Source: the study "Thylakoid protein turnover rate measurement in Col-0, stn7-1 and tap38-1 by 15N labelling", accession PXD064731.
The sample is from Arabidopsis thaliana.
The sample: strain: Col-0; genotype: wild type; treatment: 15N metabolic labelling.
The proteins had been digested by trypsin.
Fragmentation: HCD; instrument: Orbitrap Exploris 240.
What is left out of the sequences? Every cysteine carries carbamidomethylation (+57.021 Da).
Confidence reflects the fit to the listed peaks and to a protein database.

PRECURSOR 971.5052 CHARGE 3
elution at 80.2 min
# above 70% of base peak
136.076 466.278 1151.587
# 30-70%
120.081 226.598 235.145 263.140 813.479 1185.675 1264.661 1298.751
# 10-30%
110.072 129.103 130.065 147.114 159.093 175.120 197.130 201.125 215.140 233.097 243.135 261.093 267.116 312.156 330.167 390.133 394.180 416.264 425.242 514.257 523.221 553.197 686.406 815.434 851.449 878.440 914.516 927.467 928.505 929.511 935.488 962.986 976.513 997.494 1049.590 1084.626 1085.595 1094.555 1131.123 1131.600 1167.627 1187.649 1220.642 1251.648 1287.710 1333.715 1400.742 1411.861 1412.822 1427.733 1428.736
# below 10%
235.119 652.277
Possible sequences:
- VYMEEYGNSDISLLLTLGTPHLPPPR (99%)
PTMs: none
Chemical formula: C132H206N32O40S
Theoretical neutral mass: 2911.4790 Da
Precursor error: +5.1 ppm
Residues whose order the peaks leave open: V1-Y2, G7-L13, L17-G18, P20-L22
Annotation:
| m/z | ion |
|---|---|
| 110.072 | immonium H |
| 136.076 | immonium Y |
| 175.120 | y(1)+ |
| 197.130 | internal LT-H2O |
| 201.125 | internal IS |
| 215.140 | internal LT |
| 233.097 | internal ME-CO |
| 235.119 | internal PH |
| 235.145 | a(2)+ |
| 261.093 | internal ME |
| 263.140 | b(2)+ |
| 390.133 | internal MEE |
| 394.180 | b(3)+ |
| 466.278 | y(4)+ |
| 523.221 | b(4)+ |
| 553.197 | internal YMEE |
| 652.277 | b(5)+ |
| 813.479 | y(7)+ |
| 914.516 | y(8)+ |
| 1049.590 | y(20)++ |
| 1084.626 | y(10)+ |
| 1131.123 | y(21)++ |
| 1185.675 | y(11)+ |
| 1251.648 | y(23)-NH3++ |
| 1298.751 | y(12)+ |
| 1411.861 | y(13)+ |